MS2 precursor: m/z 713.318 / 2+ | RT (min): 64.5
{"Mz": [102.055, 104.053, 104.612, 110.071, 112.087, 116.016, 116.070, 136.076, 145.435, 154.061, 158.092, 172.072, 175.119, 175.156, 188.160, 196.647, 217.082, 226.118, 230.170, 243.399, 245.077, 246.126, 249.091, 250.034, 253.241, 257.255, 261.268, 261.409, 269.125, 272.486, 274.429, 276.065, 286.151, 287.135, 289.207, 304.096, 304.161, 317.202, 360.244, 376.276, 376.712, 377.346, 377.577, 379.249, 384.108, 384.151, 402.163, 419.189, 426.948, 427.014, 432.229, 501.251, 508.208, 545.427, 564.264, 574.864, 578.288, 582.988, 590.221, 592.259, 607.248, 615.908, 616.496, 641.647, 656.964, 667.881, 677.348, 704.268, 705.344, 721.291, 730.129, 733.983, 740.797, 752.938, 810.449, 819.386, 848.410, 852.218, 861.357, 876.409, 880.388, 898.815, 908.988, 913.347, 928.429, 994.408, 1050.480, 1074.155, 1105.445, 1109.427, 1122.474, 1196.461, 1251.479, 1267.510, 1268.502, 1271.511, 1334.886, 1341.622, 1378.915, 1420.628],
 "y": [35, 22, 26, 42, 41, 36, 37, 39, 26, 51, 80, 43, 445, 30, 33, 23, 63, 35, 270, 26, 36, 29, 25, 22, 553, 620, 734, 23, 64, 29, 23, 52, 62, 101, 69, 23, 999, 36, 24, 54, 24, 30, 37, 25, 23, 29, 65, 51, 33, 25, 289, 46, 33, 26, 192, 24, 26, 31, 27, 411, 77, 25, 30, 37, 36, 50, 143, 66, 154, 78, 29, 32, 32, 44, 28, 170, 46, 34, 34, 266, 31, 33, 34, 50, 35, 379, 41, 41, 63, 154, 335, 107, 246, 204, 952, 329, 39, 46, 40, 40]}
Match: (+229.16)-SDC(+57.02)INGMDER
Match probability: 99%
Alternatives: n/a
Modified residues: a TMT 6/10/11-plex tag on the N-terminus and carbamidomethylation on C3
Intensity explained: 48%
From protein: SCO-spondin (MGAL_10B040589, A0A8B6DPQ0)
Protein's organism: Mytilus galloprovincialis
Residues the ladder does not order: none
Fragment ions: 102.055 -> imm. E | 104.053 -> imm. M | 112.087 -> imm. R-NH3 | 158.092 -> y1-NH3 | 172.072 -> internal NG | 175.119 -> y1 | 217.082 -> internal DE-CO | 230.170 -> intact tag | 245.077 -> internal DE | 276.065 -> internal DC(+57.02) | 286.151 -> y2-H2O | 287.135 -> y2-NH3 | 289.207 -> a1 | 304.096 -> internal GMD | 304.161 -> y2 | 317.202 -> b1 | 402.163 -> y3-NH3 | 419.189 -> y3 | 432.229 -> b2 | 564.264 -> a3 | 590.221 -> y5-NH3 | 592.259 -> b3 | 607.248 -> y5 | 677.348 -> a4 | 704.268 -> y6-NH3 | 705.344 -> b4 | 721.291 -> y6 | 819.386 -> b5 | 848.410 -> a6 | 876.409 -> b6 | 994.408 -> y8 | 1105.445 -> b8-NH3 | 1109.427 -> y9 | 1122.474 -> b8

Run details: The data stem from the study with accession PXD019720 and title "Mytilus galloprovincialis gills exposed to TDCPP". The sample originates from Mytilus galloprovincialis. Sample conditions: run type: fraction series; material: gills; mixed conditions: control, solvent control (acetone) and TDCPP 10 µg/L at 7 and 28 days; extract: high pH reversed-phase peptide fraction; fraction: fraction 1. Cleaved with trypsin. The measurements were made on LTQ Orbitrap Elite.